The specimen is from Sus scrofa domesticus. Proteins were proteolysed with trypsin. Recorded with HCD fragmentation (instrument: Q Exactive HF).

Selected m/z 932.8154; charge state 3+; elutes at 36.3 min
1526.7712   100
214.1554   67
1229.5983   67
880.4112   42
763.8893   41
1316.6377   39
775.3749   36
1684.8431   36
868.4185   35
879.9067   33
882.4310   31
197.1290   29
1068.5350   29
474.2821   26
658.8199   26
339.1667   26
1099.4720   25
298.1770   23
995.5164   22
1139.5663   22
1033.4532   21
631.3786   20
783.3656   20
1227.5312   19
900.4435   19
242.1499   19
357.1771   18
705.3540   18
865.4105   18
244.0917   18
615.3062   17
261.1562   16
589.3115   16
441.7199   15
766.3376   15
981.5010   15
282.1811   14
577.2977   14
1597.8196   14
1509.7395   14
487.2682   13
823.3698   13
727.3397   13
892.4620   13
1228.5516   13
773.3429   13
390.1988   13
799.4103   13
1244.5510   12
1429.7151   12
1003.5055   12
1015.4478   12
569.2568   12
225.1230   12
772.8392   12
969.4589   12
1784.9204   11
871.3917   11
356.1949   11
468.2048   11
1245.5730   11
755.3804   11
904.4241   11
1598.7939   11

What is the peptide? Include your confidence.
QLNETGGTVLVSAPISPEEQDKIENK [99%]

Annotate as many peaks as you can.
a2 (214.1554), b2-NH3 (225.1230), b2 (242.1499), internal NE (244.0917), y2 (261.1562), internal API (282.1811), internal PIS (298.1770), b3-NH3 (339.1667), b3 (356.1949), internal LNE (357.1771), y3 (390.1988), b4-NH3 (468.2048), b5-NH3 (569.2568), y10²⁺ (615.3062), y5 (631.3786), y11²⁺ (658.8199), y13-NH3²⁺ (755.3804), y13²⁺ (763.8893), b8-H2O (783.3656), y14²⁺ (799.4103), b9-H2O (882.4310), y16²⁺ (892.4620), b9 (900.4435), b10-H2O (995.5164), y8 (1003.5055), y10 (1229.5983), y11 (1316.6377), y12 (1429.7151), y13-NH3 (1509.7395), y13 (1526.7712), y14 (1597.8196), y15 (1684.8431)

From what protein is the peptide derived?
Dystrophin (DMD, Q5GN48), residues 2265 to 2290 (shared; other genes: 5).

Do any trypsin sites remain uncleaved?
1, namely after K22.

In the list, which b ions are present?
b2, b3 and b9.

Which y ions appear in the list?
y2, y3, y5, y8, y10, y11, y12, y13, y14, y15 and y16.